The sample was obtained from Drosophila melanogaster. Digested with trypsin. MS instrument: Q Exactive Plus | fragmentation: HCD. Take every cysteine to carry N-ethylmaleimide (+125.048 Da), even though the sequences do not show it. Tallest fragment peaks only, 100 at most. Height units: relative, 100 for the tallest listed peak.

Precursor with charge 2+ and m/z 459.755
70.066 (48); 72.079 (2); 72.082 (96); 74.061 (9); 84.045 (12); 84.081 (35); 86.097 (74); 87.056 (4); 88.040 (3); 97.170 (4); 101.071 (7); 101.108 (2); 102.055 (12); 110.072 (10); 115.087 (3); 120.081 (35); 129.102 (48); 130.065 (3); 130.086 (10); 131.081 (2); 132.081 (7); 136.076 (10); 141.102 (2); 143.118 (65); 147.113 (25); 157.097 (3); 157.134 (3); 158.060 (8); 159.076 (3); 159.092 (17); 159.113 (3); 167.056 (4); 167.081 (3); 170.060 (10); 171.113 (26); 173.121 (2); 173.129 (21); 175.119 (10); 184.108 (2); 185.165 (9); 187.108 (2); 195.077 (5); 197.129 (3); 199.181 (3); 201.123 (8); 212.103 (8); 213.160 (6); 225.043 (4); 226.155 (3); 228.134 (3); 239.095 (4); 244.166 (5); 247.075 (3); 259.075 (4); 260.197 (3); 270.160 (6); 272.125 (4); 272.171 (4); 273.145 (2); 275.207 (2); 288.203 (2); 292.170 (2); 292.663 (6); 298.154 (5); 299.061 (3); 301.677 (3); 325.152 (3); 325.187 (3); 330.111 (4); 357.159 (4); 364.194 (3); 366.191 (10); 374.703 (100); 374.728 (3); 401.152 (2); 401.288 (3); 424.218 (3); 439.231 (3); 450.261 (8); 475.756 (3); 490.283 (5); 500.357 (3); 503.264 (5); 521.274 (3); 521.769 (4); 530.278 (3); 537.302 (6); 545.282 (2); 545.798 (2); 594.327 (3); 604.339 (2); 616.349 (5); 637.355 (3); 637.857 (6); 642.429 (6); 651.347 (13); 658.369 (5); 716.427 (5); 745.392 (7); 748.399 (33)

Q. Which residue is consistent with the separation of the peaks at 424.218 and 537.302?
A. The residue matching the gap of 113.084 is leucine or isoleucine (L/I), residue mass 113.084.

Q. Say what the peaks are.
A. [(147.113, "y1"), (424.218, "y3"), (537.302, "y4"), (651.347, "y5"), (748.399, "y6"), (374.703, "y6(2+)"), (171.113, "b2"), (129.102, "y1-18"), (130.086, "y1-17"), (366.191, "y6-17(2+)"), (364.194, "b4-18"), (143.118, "a2"), (184.108, "PN-28 internal"), (197.129, "VP internal"), (212.103, "PN internal"), (228.134, "NL internal"), (325.187, "PNL internal"), (439.231, "PNLN internal"), (70.066, "Imm-P"), (72.082, "Imm-V"), (84.081, "Imm-K-17"), (86.097, "Imm-L/I"), (87.056, "Imm-N"), (101.108, "Imm-K"), (136.076, "Imm-Y")]

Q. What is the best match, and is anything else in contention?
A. AVPNLNYK
Estimated probability: 0.98
Other possibilities: -

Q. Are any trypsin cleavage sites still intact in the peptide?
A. No missed cleavages.